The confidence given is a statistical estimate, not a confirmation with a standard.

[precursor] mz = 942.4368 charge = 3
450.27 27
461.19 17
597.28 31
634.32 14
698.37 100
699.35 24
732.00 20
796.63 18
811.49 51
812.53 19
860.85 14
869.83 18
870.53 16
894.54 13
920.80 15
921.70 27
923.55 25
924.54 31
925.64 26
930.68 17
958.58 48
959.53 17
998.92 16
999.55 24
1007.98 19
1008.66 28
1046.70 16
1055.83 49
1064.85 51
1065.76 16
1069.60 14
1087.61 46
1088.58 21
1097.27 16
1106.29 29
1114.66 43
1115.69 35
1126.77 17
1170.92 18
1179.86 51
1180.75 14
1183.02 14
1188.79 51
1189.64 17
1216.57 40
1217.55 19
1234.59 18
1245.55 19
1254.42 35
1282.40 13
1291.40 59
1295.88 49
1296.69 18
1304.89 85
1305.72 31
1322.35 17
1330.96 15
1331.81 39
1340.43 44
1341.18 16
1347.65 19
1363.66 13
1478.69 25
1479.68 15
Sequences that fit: {"MISEIDKDGSGTIDFEEFLTM(+15.99)MTAK": 0.70, "MISEIDKDGSGTIDFEEFLTMM(+15.99)TAK": 0.25}
The peaks do not settle the modification site.
Protein: Caltractin (P05434) | Precursor neutral mass: 2824.289 Da
Fragment assignments for the first candidate:
450.27 → y4
461.19 → b4
597.28 → y5
698.37 → y6
699.35 → y6 13C
732.00 → b14^2
796.63 → y13^2 or b15-H2O^2
811.49 → y7
812.53 → y7 13C
869.83 → b16^2
958.58 → y8
959.53 → y8 13C
1007.98 → b18^2
1064.85 → b19^2
1087.61 → y9
1088.58 → y9 13C
1106.29 → b20-H2O^2
1126.77 → y20^2
1183.02 → y21^2
1188.79 → b21^2
1216.57 → y10
1217.55 → y10 13C
1234.59 → b12
1254.42 → b22^2
1291.40 → y23^2
1304.89 → b23^2
1340.43 → b24^2
1347.65 → b13 or y24^2
1363.66 → y11
1478.69 → y12
1479.68 → y12 13C

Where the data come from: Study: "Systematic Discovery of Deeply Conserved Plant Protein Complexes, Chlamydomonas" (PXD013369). The sample is from Chlamydomonas reinhardtii. The digest was prepared with trypsin. The peptide ions were fragmented by CID. MS2 resolution: low (0.5 m/z tolerance).